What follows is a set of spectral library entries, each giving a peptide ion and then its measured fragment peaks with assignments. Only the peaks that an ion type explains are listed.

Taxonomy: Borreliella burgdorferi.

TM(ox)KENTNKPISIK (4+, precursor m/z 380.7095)
102.055/0.03 [E immonium]
129.102/1.00 [y1-H2O]
130.086/0.25 [y1-NH3]
147.113/0.37 [y1]
185.092/0.06 [b2-CH4SO]
242.186/0.03 [y2-H2O]
260.197/0.08 [y2]
279.186/0.09 [y5++]
280.165/0.06 [int. PIS-H2O]
298.176/0.09 [int. PIS]
347.229/0.30 [y3]
411.260/0.03 [int. PISI]
460.313/0.10 [y4]
506.229/0.02 [b4]
556.280/0.02 [b5-CH4SO]
557.366/0.44 [y5]
685.460/0.05 [y6]
Assignment confidence: confident